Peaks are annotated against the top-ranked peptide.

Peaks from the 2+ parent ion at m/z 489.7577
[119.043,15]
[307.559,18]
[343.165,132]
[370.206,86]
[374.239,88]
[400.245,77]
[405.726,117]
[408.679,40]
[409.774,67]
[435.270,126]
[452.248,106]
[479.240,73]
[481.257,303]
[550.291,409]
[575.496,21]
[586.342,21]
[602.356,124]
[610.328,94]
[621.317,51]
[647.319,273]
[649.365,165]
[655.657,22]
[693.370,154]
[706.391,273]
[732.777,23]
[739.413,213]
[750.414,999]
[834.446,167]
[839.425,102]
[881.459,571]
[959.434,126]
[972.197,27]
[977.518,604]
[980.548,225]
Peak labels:
y3 +FIR: 435.27
y4 +D: 550.29
y5 +V: 649.37
y6 +T: 750.41
y7 +M: 881.46
Match: PMTVDFIR [very strong, 99%]
Modified residues: none | Precursor mass error: +0.4 ppm | Share of listed intensity explained: 38% | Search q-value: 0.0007 | Protein match: Hypoxanthine-guanine phosphoribosyltransferase (HPRT1, P00492) | Position in protein: 94-101 | Specificity: one end was not made by the enzyme | Residues whose order the peaks leave open: F6-R8

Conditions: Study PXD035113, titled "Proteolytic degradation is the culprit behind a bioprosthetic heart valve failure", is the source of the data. Species of origin: Homo sapiens. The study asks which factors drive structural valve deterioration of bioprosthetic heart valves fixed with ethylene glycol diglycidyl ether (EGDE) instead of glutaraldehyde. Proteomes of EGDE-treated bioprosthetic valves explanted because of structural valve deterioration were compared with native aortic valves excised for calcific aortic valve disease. The proteins were cleaved with trypsin. Acquisition was done on maXis.